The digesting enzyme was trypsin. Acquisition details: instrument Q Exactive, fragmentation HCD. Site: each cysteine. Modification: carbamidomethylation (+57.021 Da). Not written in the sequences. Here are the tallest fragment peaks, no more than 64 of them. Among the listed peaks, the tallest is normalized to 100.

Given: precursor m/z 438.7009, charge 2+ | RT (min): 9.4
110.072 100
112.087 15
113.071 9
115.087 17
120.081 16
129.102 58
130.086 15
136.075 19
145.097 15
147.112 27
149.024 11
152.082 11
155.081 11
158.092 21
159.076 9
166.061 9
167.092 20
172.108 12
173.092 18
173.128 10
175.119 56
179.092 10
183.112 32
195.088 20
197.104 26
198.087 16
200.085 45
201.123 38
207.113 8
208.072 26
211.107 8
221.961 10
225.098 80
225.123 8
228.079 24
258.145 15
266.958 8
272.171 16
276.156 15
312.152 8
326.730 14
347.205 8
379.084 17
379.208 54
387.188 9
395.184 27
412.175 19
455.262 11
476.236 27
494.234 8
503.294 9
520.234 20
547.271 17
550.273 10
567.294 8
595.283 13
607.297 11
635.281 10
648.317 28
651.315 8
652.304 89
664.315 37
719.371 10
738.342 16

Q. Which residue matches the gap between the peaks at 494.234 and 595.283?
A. The interval measures 101.049 and matches threonine (T), residue mass 101.048.

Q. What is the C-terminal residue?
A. Residue: arginine (R).

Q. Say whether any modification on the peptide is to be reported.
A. No reportable modification.

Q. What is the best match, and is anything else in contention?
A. SHGTDFGR, 0.99

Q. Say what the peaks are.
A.
mz,ion
110.072,immonium H
112.087,immonium R-NH3
120.081,immonium F
158.092,y1-NH3
175.119,y1
197.104,a2
225.098,b2
379.208,y3
395.184,y7++
494.234,y4
595.283,y5
635.281,y6-NH3
652.304,y6

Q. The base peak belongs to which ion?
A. The peak at m/z 110.072 is assigned to immonium H, which represents the immonium ion of histidine.

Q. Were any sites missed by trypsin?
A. None present.

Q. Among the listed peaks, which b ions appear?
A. b2.